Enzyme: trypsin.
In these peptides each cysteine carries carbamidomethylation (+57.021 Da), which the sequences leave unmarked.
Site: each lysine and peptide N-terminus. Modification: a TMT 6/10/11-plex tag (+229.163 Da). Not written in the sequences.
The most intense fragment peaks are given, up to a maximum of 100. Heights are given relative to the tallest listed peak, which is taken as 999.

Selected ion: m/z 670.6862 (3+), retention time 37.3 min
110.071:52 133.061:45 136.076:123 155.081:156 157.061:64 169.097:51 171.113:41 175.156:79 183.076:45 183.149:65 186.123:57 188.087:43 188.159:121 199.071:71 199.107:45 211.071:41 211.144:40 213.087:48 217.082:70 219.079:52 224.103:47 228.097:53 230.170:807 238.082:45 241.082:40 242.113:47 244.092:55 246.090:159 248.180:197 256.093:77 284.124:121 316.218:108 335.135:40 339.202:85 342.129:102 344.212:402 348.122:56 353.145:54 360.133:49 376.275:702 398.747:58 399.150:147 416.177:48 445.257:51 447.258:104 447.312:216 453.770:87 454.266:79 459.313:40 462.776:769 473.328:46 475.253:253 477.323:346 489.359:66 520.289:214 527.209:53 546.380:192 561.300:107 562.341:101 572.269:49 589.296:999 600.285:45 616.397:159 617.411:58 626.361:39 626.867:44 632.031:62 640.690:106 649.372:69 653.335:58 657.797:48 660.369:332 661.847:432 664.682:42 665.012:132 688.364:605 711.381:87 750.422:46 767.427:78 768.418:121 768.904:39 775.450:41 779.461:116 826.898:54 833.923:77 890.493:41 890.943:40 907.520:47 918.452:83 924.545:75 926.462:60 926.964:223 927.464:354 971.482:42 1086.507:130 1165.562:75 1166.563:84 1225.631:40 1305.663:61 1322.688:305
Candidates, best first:
1) NMNVPGEDQYRTK 0.99
Elemental formula: C80[13C]8H142N22[15N]2O27S; Monoisotopic mass: 2009.0406 Da; Cleavages seen: 10 of 12; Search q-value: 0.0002; Precursor neutral mass: 2009.037 Da; Order taken from the database: G6-E7, Y10-R11
Peaks accounted for:
136.08 imm Y
155.08 internal PG
230.17 whole tag
244.09 internal DQ
246.09 internal MN
284.12 internal PGE
316.22 a(1)
344.21 b(1)
376.28 y(1)
398.75 y(4)^2+
399.15 internal PGED
447.26 a(2)
453.77 y(5)-H2O^2+
454.27 y(5)-NH3^2+
459.31 y(2)-H2O
462.78 y(5)^2+
475.25 b(2)
477.32 y(2)
520.29 y(6)^2+
527.21 internal PGEDQ
561.30 a(3)
572.27 b(3)-NH3
589.30 b(3)
616.40 y(3)-NH3
653.34 y(9)-NH3^2+
660.37 a(4)
661.85 y(9)^2+
664.68 precursor-H2O^3+
665.01 precursor-NH3^3+
688.36 b(4)
711.38 y(10)^2+
779.46 y(4)-NH3
833.92 y(12)^2+
907.52 y(5)-NH3
924.55 y(5)
971.48 b(7)
1086.51 b(8)
1225.63 y(8)
1305.66 y(9)-NH3
1322.69 y(9)